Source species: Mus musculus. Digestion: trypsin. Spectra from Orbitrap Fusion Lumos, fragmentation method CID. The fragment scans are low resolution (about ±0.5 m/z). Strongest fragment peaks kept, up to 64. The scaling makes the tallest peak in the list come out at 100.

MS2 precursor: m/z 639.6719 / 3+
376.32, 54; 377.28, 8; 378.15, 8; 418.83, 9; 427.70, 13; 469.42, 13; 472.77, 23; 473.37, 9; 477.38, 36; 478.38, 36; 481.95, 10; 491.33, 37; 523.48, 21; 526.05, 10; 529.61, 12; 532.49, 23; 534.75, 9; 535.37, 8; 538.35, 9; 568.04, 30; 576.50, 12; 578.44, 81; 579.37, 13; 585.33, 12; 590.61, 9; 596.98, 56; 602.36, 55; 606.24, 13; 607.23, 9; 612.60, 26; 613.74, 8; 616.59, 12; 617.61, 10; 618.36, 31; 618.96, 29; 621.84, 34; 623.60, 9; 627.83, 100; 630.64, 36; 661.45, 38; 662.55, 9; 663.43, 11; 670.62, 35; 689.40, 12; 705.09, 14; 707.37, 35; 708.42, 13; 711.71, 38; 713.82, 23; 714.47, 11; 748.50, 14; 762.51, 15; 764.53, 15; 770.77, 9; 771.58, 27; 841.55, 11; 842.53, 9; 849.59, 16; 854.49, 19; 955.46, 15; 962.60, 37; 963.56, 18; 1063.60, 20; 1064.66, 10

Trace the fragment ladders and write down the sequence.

The 3+ precursor ion, m/z 639.6719, has neutral mass 1915.994 Da.

Starting from water plus a proton (19.018), the y series reads from the C-terminus:
y1 376.32: +357.30 = K(+229.16)
y2 491.33: +115.01 = D
y3 578.44: +87.11 = S
y4 707.37: +128.93 = E
y5 854.49: +147.12 = perhaps F, or M(+15.99)
y6 955.46: +100.97 = T
Subtracting the last y ion from MH+: 961.54 = a gap (residues unknown)

The b ladder begins at 1.007 (a proton) and is read from the N-terminus:
b? 661.45: +660.44 = a gap (residues unknown)
b? 748.50: +87.05 = S
b? 849.59: +101.09 = T
b? 962.60: +113.01 = L/I
b? 1063.60: +101.00 = T

The steps fix <660.44>STLT<147.12>ESDK[TMT6plex], where a mass stands for residues that they leave open. L = Leu or Ile.

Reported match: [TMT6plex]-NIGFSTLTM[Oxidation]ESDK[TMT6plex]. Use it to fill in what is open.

660.44 Da is [TMT6plex]-NIGF, whose residues add up to 660.380.
147.12 Da is M[Oxidation], whose residues add up to 147.035.
Whole peptide: calculated 1915.997 Da, measured 1915.994.

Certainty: confident
Peak annotations: 376.32 (y(1)), 377.28 (y(1) 13C), 478.38 (y(6) 2+), 481.95 (b(7) 2+), 491.33 (y(2)), 523.48 (b(8)-H2O 2+), 532.49 (b(8) 2+), 534.75 (y(7) 2+), 578.44 (y(3)), 579.37 (y(3) 13C), 585.33 (y(8) 2+), 596.98 (b(9)-H2O 2+), 661.45 (b(4)), 662.55 (b(4) 13C), 670.62 (b(10) 2+), 689.40 (y(4)-H2O), 705.09 (b(11)-H2O 2+), 707.37 (y(4)), 708.42 (y(4) 13C), 713.82 (b(11) 2+), 748.50 (b(5)), 762.51 (b(12)-H2O 2+), 771.58 (b(12) 2+), 849.59 (b(6)), 854.49 (y(5)), 955.46 (y(6)), 962.60 (b(7)), 963.56 (b(7) 13C), 1063.60 (b(8)), 1064.66 (b(8) 13C)